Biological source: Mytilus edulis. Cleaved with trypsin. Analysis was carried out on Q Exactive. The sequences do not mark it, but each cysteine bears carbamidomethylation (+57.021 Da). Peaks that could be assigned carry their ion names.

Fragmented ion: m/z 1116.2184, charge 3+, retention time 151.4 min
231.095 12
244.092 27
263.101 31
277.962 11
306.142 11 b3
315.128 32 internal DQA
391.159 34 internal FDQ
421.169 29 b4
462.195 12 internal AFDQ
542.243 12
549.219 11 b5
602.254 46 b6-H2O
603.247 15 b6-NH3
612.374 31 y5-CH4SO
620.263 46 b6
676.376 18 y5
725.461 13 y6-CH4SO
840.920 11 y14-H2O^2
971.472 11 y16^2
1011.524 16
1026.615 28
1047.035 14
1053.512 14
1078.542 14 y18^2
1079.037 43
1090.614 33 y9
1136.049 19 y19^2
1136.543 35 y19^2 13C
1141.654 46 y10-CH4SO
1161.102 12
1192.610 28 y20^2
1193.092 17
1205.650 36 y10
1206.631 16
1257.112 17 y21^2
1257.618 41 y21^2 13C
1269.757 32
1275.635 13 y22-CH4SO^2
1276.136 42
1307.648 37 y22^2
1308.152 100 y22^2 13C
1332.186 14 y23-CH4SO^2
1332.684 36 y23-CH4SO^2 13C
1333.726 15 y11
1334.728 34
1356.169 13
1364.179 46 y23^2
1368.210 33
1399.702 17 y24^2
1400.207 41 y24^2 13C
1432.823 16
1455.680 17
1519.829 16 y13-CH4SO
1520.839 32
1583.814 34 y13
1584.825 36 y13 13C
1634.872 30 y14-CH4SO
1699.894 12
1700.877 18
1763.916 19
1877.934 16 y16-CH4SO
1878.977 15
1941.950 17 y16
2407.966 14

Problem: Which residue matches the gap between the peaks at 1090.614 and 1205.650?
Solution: Subtraction gives 115.036, which matches the residue mass of aspartate (D) (115.027).

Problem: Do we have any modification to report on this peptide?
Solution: Yes. The peptide carries the following: oxidation on M25.

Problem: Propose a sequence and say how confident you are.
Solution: {"SAFDQAITELDTLNEDSYKDSTLIM(+15.99)QLLR": "very high"}

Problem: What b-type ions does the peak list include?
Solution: b3, b4, b5 and b6.

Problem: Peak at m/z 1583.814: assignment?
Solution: Peak at m/z 1583.814, assigned y13: the last 13 residues (SYKDSTLIMQLLR), charge 1+.

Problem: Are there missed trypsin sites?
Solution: Missed cleavage count: 1; located after K19.